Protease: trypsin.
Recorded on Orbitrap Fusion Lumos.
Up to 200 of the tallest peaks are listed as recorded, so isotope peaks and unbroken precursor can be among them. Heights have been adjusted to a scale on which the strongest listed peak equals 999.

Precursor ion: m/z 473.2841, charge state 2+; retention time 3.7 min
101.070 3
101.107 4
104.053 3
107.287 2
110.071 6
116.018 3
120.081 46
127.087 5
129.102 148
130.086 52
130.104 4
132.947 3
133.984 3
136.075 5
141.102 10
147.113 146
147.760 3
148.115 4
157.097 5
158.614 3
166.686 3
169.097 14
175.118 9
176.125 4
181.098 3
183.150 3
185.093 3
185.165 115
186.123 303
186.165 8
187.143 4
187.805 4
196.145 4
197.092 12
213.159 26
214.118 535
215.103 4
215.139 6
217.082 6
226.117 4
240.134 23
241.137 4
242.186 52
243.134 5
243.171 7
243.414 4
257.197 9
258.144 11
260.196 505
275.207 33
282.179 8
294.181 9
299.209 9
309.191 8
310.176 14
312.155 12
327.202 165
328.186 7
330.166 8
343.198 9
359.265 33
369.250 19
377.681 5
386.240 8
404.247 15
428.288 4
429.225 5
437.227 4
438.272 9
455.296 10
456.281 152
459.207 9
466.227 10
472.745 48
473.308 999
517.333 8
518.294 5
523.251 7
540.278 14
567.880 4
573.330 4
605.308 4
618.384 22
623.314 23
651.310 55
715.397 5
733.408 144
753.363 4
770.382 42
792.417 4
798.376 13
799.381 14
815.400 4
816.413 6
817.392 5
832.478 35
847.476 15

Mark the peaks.
y(1) +K 147.113
y(2) +K 275.207
y(3) +E 404.247
y(4) +I 517.333
y(5) +T 618.384
y(6) +D 733.408
y(7) +V 832.478
b(2) +LV 213.159
b(3) +D 328.186
y(1)-H2O 129.102
y(1)-NH3 130.086
y(2)-H2O 257.197
y(3)-H2O 386.240
y(6)-H2O 715.397
b(3)-H2O 310.176
a(2) 185.165
int DTI-H2O 312.155
int DTI 330.166
int DTIE 459.207
K immonium 101.107
y(1)-H2O isotope 130.104
y(1) isotope 148.115

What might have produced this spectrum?
LVDTIEKK - 99%

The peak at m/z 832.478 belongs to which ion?
m/z 832.478 is identified as y(7), representing the last 7 residues (VDTIEKK), charge 1+.

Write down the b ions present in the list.
b2 and b3.